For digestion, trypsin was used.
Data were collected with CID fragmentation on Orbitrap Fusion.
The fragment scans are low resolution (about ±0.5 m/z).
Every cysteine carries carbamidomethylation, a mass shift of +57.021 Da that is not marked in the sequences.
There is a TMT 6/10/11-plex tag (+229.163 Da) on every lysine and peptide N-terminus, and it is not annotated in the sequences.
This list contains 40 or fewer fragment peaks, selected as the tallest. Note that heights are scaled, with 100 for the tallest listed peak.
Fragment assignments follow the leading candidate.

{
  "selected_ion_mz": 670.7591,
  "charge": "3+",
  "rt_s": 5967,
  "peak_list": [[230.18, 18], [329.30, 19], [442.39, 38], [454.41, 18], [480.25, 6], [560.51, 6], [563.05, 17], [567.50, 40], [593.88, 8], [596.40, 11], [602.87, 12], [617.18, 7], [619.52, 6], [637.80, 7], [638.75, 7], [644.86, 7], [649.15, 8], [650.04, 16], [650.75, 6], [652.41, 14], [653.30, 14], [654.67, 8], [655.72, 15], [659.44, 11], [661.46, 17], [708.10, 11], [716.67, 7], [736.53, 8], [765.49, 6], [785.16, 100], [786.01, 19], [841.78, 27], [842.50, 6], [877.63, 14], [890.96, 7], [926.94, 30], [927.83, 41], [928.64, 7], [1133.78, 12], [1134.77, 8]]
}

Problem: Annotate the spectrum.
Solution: 785.16 y11^2+ | 567.50 y6^2+ | 442.39 b2 | 841.78 y12^2+ | 329.30 b1 | 454.41 y4^2+ | 877.63 b7 | 602.87 y7^2+ | 1133.78 y6 | 708.10 y9^2+ | 659.44 y8^2+ | 736.53 y10^2+ | 593.88 y7-18^2+ | 1134.77 y6 isotope | 716.67 y2-17

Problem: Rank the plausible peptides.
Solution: VLPGPIAPESSKK, very high